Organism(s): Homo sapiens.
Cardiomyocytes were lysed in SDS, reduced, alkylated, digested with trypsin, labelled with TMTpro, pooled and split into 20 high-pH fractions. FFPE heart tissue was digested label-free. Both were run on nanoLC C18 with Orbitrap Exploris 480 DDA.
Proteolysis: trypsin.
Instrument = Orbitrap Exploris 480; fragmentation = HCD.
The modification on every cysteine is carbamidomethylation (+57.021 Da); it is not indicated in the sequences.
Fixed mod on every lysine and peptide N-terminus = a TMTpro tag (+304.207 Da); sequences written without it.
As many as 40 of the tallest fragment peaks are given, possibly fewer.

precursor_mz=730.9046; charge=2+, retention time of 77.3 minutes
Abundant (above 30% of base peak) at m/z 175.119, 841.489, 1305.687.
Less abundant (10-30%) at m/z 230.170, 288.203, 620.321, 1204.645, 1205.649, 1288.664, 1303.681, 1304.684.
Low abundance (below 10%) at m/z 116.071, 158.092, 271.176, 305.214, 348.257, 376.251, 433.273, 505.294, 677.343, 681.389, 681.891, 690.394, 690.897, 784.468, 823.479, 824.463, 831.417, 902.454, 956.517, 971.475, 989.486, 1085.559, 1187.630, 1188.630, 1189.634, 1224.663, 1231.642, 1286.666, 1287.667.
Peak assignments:
| m/z | ion |
|---|---|
| 158.092 | y1-NH3 |
| 175.119 | y1 |
| 271.176 | y2-NH3 |
| 288.203 | y2 |
| 305.214 | tag ion |
| 348.257 | a1 |
| 376.251 | b1 |
| 505.294 | b2 |
| 620.321 | b3 |
| 677.343 | b4 |
| 784.468 | y8 |
| 823.479 | y9-H2O |
| 824.463 | y9-NH3 |
| 831.417 | b6 |
| 841.489 | y9 |
| 902.454 | b7 |
| 956.517 | y10 |
| 971.475 | b8-H2O |
| 989.486 | b8 |
| 1085.559 | y11 |
Top candidate: AEDGPGASLALR - 99%
Chemical formula: C56[13C]7H106N16[15N]2O21
Precursor error: -0.6 ppm
Source protein: Obscurin-like protein 1 (OBSL1, O75147)
Position in protein: 184-195
Protein's organism: Homo sapiens
Precursor neutral mass: 1459.795 Da